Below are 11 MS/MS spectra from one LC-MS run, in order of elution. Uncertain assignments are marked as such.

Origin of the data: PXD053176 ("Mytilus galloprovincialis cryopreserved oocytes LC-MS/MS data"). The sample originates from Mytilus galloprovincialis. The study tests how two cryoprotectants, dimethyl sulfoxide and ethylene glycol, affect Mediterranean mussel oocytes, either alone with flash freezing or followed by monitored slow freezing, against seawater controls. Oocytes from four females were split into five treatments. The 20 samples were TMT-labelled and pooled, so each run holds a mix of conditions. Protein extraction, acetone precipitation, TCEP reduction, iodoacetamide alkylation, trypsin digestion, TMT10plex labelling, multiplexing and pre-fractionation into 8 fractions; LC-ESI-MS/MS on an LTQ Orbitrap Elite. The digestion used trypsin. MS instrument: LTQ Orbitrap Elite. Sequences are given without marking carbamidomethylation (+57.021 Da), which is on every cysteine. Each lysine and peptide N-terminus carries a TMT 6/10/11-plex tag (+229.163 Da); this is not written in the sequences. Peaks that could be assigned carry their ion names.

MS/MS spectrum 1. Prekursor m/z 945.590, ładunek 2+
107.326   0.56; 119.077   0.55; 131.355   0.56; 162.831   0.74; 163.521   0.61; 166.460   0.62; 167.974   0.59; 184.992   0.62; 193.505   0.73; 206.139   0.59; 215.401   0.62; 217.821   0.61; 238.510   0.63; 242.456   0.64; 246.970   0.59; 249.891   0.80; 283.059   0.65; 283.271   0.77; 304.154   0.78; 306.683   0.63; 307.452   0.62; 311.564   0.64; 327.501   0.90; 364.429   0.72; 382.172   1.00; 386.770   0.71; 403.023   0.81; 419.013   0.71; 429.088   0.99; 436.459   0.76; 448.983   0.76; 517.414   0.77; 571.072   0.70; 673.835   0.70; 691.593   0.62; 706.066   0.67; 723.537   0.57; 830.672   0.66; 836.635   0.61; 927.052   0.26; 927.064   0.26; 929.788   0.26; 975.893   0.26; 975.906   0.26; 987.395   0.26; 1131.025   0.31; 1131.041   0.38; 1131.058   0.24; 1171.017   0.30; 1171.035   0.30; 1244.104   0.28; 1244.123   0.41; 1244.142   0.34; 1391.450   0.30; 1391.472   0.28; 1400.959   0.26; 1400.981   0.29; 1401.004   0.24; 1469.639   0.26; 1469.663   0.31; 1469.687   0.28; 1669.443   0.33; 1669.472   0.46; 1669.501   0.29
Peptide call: not identified
Observed mass: 1889.165 Da

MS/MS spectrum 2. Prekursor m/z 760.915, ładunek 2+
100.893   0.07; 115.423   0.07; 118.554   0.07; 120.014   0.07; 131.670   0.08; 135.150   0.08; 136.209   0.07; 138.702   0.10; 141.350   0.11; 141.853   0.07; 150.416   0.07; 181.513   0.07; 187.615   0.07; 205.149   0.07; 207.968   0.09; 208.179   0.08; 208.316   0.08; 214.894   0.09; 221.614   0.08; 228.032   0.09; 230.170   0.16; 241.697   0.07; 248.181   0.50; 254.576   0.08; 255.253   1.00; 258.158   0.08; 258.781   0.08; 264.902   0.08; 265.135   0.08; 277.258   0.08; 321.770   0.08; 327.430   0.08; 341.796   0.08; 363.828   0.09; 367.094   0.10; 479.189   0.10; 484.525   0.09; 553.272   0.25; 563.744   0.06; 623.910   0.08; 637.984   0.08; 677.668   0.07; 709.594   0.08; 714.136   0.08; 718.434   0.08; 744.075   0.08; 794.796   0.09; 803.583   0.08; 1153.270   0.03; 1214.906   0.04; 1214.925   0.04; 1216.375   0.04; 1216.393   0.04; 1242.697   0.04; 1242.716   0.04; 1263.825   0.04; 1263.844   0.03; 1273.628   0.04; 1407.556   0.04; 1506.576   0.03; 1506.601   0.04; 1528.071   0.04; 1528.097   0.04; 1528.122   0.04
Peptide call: no reliable match
Observed mass: 1519.815 Da

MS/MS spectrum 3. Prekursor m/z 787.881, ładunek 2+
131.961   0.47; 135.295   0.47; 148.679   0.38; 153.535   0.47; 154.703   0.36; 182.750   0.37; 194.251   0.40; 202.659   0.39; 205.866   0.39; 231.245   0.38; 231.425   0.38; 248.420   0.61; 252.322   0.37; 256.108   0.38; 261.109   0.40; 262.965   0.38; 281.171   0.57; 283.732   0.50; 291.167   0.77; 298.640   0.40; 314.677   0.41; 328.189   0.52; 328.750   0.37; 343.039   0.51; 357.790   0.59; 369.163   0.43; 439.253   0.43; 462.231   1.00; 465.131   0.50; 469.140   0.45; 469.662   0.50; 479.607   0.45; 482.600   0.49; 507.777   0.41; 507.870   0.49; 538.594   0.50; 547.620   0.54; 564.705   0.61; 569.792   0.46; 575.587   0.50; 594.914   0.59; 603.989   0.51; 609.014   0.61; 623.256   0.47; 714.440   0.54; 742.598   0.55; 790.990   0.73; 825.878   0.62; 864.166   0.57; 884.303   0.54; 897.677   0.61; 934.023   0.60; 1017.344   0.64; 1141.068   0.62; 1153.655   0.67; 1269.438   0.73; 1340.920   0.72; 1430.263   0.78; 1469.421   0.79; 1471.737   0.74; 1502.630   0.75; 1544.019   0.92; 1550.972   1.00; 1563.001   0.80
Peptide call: unidentified
Observed mass: 1573.747 Da

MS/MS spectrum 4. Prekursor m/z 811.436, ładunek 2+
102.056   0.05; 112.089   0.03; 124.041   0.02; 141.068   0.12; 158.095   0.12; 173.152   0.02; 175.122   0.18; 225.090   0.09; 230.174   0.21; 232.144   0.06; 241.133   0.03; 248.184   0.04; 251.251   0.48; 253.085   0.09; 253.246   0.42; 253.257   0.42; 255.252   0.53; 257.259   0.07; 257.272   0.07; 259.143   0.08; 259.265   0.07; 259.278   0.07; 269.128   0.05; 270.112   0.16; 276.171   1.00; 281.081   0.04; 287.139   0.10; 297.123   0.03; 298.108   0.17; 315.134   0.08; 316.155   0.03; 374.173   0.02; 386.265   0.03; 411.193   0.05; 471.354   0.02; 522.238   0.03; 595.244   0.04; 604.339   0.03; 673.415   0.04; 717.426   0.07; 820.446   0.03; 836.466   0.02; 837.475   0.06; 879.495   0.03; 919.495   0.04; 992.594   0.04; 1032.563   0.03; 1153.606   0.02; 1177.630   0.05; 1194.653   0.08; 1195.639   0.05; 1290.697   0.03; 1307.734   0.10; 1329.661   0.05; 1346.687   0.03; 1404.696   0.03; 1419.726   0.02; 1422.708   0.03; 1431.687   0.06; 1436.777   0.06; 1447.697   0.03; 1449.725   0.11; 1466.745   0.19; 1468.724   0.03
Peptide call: no confident match
Observed mass: 1620.857 Da

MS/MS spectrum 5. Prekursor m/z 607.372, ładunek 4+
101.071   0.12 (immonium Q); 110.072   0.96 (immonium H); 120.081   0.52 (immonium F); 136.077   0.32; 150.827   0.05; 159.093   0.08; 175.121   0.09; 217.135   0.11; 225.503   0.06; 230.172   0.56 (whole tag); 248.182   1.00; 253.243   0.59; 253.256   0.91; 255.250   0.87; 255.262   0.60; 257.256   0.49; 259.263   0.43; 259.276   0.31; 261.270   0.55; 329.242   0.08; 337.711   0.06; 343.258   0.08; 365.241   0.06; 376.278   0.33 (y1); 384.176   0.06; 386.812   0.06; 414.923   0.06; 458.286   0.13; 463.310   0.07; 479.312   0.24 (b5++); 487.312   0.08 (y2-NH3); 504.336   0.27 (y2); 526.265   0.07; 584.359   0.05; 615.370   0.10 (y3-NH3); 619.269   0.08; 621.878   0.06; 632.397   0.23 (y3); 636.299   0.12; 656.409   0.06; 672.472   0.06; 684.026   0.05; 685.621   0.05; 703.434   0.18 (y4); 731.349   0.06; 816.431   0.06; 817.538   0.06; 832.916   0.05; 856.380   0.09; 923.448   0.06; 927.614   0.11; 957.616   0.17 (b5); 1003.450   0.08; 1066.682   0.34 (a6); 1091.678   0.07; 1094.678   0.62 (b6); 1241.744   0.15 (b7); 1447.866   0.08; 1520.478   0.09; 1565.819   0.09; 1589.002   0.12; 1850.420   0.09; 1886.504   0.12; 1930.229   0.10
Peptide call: KLGAEHFLQQLAQQK (95%)
Chemical formula: C102[13C]12H187N26[15N]3O28; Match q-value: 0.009; Protein: Protein transport protein DSL1/ZW10 (MGAL_10B093667, A0A8B6HF26); Position in protein: 559-573; Observed mass: 2425.459 Da; Residues the ladder does not order: K1-E5, L8-L11

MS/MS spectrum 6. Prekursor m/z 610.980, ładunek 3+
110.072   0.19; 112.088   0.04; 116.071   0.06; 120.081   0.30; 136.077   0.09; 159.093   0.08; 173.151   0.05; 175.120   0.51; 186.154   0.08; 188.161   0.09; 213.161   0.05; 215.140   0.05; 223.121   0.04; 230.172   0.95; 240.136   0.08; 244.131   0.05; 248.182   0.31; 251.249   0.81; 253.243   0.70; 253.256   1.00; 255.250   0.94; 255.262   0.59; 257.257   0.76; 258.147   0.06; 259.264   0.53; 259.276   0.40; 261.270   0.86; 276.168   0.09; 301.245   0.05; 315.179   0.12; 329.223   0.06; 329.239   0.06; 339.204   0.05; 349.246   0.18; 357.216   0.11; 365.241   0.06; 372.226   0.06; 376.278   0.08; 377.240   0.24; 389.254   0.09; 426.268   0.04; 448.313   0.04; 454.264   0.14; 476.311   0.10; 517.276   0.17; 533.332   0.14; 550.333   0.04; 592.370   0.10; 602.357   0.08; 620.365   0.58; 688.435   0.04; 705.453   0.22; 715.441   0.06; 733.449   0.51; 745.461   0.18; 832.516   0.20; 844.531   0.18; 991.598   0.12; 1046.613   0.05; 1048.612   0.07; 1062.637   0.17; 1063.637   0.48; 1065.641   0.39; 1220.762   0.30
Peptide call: unidentified
Observed mass: 1829.918 Da
Seems to contain ions of: FVGSIVLTR (2+), giving y1 175.12, y2 276.17, y3 389.25, b3 533.33, y6 688.44, b5 733.45, y7 745.46, b6 832.52, y8 844.53

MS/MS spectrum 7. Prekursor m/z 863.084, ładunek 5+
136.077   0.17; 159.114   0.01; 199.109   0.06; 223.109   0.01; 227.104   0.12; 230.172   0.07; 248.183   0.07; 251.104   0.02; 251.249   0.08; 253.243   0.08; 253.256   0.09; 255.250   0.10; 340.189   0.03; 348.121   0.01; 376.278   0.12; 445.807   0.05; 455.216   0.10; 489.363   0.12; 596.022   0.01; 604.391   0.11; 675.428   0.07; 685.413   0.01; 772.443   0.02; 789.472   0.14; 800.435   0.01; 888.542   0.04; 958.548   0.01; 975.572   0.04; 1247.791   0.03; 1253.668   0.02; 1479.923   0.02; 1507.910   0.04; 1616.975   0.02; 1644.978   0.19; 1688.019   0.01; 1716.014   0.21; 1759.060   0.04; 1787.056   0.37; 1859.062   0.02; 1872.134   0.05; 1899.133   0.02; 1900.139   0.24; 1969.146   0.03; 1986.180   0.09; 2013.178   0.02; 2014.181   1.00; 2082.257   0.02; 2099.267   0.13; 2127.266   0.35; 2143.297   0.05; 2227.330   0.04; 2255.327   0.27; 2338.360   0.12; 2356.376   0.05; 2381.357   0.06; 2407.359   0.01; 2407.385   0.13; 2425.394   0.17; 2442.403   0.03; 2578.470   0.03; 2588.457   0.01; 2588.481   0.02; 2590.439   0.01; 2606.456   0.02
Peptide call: no confident match
Observed mass: 4310.384 Da

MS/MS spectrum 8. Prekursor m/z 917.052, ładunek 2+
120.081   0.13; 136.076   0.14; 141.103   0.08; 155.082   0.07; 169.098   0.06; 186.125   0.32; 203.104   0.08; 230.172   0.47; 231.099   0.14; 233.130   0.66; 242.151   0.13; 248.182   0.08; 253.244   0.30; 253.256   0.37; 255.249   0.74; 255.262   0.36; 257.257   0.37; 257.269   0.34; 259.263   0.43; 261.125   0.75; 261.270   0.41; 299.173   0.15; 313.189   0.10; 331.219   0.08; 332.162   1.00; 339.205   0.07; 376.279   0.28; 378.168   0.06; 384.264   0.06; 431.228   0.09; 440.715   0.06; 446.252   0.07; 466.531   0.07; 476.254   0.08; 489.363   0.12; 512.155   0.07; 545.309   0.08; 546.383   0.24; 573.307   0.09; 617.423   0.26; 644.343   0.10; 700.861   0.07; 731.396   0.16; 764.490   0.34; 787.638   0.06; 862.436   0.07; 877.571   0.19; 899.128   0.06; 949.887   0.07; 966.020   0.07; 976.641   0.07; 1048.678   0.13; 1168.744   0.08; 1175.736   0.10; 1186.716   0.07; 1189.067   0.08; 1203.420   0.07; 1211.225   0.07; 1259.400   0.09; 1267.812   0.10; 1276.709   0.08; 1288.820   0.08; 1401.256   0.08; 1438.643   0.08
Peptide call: no peptide assigned
Observed mass: 1832.089 Da

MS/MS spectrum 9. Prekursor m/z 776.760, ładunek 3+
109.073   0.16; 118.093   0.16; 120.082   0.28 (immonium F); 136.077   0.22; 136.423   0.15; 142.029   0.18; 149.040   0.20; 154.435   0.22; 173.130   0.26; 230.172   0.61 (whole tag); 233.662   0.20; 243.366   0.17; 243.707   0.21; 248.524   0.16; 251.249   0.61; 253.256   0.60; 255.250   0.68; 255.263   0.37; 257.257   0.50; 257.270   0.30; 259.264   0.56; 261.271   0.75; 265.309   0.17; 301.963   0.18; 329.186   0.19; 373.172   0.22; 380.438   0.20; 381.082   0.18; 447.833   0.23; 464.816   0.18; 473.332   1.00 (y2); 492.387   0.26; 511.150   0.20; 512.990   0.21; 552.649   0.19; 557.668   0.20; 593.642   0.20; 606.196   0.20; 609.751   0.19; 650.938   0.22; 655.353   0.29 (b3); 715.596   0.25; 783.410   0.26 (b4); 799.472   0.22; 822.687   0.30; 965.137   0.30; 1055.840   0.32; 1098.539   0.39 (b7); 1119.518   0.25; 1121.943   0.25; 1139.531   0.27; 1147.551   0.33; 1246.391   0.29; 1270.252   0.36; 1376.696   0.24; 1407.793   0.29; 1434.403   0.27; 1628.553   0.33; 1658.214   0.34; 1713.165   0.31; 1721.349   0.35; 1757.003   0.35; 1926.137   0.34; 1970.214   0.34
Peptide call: FMFQLSDLGCSLQVPK (25%)
Observed mass: 2327.258 Da

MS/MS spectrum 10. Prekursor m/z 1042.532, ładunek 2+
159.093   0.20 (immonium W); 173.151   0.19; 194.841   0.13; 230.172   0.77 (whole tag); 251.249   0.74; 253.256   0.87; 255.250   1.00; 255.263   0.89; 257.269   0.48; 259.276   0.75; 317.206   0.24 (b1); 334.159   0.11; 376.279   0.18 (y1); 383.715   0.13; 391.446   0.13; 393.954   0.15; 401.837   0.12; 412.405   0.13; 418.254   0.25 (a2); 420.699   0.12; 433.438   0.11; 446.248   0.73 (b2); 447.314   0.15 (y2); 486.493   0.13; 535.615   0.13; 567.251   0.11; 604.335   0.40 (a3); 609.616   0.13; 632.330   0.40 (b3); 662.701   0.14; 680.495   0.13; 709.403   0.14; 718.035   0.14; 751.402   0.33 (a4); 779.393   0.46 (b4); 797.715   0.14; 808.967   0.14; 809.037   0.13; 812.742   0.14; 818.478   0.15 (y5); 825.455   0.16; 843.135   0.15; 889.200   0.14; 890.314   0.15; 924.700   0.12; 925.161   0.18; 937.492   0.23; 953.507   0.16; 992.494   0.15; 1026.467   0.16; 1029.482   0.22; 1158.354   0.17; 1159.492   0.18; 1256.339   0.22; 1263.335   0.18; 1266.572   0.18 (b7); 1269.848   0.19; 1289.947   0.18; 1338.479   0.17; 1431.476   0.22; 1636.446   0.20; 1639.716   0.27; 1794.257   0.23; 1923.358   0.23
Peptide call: SEWFWWDWQGAK (80%)
Observed mass: 2083.049 Da

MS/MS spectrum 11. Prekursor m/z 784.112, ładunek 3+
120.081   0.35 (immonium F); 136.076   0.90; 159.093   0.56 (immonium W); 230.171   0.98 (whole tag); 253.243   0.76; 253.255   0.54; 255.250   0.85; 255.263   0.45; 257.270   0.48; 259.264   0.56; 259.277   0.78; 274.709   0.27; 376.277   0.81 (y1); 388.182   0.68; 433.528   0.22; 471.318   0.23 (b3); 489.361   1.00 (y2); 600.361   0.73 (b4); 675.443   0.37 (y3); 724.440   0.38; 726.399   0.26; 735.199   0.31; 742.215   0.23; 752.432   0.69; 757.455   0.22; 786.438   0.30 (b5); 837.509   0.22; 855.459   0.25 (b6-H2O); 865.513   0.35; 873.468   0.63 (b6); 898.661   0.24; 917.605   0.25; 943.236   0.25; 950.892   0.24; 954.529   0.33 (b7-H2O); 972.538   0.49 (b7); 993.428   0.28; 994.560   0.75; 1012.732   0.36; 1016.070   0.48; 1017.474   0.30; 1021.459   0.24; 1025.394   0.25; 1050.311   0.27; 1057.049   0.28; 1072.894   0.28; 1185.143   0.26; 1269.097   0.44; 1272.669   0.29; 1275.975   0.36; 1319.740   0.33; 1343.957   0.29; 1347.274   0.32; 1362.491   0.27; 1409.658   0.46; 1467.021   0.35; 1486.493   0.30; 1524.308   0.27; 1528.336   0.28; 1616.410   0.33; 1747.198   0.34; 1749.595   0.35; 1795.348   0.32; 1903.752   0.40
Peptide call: GLAEWSVPTGGMFLWLK (99%)
Chemical formula: C107[13C]8H174N22[15N]2O26S; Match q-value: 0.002; Protein: Kynurenine/alpha-aminoadipate aminotransferase, mitochondrial (MGAL_10B065152, A0A8B6CGY1); Position in protein: 353-369; Observed mass: 2349.314 Da; Residues the ladder does not order: G1-A3, P8-L14